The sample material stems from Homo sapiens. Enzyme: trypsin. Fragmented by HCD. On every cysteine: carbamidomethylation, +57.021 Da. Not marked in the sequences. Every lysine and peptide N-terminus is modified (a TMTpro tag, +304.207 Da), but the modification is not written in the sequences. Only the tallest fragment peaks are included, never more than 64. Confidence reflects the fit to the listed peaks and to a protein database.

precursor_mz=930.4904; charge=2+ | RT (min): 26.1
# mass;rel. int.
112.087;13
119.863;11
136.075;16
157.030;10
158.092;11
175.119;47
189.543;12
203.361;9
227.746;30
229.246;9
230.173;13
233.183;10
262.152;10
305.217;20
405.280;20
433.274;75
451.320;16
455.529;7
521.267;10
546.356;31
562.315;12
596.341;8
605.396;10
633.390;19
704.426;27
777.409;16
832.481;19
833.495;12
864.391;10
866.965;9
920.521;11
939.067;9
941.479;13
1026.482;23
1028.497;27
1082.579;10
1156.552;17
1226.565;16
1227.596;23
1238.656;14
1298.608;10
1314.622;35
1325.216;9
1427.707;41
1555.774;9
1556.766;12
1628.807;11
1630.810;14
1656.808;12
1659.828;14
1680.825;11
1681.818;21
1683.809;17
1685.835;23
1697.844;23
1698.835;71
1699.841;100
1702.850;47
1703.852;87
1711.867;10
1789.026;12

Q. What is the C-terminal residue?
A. Arginine (R)

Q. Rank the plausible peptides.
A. QLSAQSYGVTSSTAR
Confidence: firm, 99%

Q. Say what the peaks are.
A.
433.274  b1
175.119  y1
1427.707  y14
1314.622  y13
546.356  b2
704.426  b4
1028.497  y10
1227.596  y12
405.280  a1
832.481  b5
633.390  b3
1156.552  y11
136.075  Y immonium
1238.656  b9
112.087  R-NH3 immonium
941.479  y9
158.092  y1-NH3
1082.579  b7
605.396  a3
521.267  y5